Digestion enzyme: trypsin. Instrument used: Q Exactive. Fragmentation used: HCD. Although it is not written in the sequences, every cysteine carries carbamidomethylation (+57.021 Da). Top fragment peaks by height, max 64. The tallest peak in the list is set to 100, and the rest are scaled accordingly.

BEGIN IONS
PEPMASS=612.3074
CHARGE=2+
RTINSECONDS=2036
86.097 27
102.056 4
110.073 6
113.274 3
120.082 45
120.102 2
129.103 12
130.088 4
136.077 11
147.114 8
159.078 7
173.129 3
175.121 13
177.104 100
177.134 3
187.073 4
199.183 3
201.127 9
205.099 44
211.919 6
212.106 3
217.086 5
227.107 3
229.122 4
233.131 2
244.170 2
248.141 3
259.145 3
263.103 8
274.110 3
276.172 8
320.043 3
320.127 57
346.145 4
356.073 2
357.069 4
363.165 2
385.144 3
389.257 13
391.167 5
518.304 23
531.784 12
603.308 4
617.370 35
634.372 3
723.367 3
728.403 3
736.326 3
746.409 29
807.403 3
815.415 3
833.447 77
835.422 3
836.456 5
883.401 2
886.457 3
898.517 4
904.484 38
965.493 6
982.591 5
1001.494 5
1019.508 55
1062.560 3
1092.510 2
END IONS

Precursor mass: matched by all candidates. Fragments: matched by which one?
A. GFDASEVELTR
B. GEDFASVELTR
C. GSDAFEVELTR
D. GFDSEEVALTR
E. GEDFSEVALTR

A.

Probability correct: 99%
What each peak is:
ion	m/z
y1	175.121
y2	276.172
y3	389.257
y4	518.304
y5	617.370
y6	746.409
y7	833.447
y8	904.484
y9	1019.508
b2	205.099
b3	320.127
b4	391.167
y2-NH3	259.145
y6-H2O	728.403
y9-H2O	1001.494
a2	177.104
parent-H2O^2+	603.308
internal-AS	159.078
internal-DA	187.073
internal-EV-CO	201.127
internal-SE	217.086
internal-EV	229.122
internal-FD	263.103
L/I immonium	86.097
E immonium	102.056
F immonium	120.082